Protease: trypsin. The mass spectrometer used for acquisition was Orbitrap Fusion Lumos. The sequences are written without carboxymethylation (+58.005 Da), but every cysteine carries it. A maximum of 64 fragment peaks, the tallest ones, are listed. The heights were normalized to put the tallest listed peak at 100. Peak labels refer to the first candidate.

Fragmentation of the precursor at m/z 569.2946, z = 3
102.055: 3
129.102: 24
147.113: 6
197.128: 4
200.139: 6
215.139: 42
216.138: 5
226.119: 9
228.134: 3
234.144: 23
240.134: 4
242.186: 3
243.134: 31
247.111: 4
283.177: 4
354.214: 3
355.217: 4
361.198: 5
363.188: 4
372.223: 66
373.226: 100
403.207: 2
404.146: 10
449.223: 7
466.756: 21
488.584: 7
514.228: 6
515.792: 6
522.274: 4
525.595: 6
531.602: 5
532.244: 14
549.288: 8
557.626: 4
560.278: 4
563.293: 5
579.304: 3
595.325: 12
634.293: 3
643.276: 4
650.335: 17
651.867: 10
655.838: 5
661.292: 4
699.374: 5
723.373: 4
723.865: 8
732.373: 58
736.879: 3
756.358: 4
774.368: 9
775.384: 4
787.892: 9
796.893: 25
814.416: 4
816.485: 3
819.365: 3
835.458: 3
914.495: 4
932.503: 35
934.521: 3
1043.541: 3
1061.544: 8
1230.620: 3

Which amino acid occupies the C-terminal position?
The residue is lysine (K).

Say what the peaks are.
147.113 y1+ +K, 234.144 y2+ +S, 363.188 y3+ +E, 549.288 y5+ +SV, 650.335 y6+ +T, 835.458 y8+ +GK, 932.503 y9+ +P, 466.756 y9++, 1061.544 y10+ +E, 595.325 y11++ +K, 651.867 y12++ +L, 732.373 y13++ +C, 488.584 y13+++, 796.893 y14++ +E, 531.602 y14+++, 243.134 b2+ +LE, 404.146 b3+ +C, 774.368 b6+ +LKE, 129.102 y1-H2O+, 914.495 y9-H2O+, 1043.541 y10-H2O+, 522.274 y10-H2O++, 723.373 y13-H2O++, 723.865 y13-NH3++, 787.892 y14-H2O++, 756.358 b6-H2O+, 215.139 a2+, 563.293 prec-H2O+++, 242.186 int LK, 283.177 int PGK, 532.244 int ECLK, 102.055 Imm-E

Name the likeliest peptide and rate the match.
LECLKEPGKTSVESK
Reliability: almost certain